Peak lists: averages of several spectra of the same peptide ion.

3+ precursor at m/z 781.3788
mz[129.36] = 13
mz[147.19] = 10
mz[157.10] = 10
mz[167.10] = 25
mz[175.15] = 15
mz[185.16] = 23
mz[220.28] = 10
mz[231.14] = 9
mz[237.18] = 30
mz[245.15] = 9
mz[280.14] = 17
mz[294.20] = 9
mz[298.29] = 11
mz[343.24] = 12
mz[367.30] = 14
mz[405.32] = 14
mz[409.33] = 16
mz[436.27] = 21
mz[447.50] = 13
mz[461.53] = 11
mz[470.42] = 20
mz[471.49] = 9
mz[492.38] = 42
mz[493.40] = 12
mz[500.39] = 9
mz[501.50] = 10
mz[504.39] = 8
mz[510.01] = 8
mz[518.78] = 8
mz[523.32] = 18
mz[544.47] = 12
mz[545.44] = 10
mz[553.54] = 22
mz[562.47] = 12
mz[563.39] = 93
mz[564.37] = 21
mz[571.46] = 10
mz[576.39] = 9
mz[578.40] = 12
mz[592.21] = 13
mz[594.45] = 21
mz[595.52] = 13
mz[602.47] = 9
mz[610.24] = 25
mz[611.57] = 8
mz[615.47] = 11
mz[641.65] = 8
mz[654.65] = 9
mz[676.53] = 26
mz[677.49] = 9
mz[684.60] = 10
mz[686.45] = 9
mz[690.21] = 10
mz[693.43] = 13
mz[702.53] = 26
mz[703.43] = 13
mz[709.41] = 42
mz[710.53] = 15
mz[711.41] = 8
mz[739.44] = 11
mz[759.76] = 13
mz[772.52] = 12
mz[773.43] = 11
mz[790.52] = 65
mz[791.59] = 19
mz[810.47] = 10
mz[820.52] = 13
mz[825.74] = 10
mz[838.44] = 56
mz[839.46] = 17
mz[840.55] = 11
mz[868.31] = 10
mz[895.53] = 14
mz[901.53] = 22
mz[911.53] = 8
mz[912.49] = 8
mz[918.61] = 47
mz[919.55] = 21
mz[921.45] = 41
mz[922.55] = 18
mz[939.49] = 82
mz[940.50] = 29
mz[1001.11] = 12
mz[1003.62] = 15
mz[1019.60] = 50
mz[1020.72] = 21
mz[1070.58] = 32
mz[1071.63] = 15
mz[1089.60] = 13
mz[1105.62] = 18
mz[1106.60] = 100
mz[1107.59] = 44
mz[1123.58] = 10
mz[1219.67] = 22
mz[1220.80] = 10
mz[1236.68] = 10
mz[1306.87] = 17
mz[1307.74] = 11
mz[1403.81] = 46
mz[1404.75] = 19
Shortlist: {"VHGAASADETPSLSTQNIASTER": "secure"}
Elemental formula: C95H156N30O39
Cleavages seen: 19 of 22
Assigned peaks: y1+ 175.15, b2+ 237.18, b3+ 294.20, y3+ 405.32, b5+ 436.27, b10++ 470.42, y4+ 492.38, y4+ iso1 493.40, b11++ 518.78, b6+ 523.32, b12++ 562.47, y5+ 563.39, y5+ iso1 564.37, b7-H2O+ 576.39, b7+ 594.45, y6+ 676.53, y6+ iso1 677.49, y13++ 702.53, b8+ 709.41, b8+ iso1 710.53, y7-H2O+ 772.52, y7+ 790.52, y7+ iso1 791.59, a9+ 810.47, b9+ 838.44, b9+ iso1 839.46, y8-NH3+ or y17-H2O++ 901.53, a10+ 911.53, y8+ 918.61, y8+ iso1 919.55, b10-H2O+ 921.45, b10-H2O+ iso1 922.55, b10+ 939.49, b10+ iso1 940.50, y9+ 1019.60, y9+ iso1 1020.72, y10-NH3+ 1089.60, y10+ 1106.60, y10+ iso1 1107.59, b12+ 1123.58, y11+ 1219.67, y11+ iso1 1220.80, b13+ 1236.68, y13+ 1403.81, y13+ iso1 1404.75

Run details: Taxon: Zea mays. For these spectra the fragmentation method was HCD. Fragment m/z values are accurate only to about 0.5.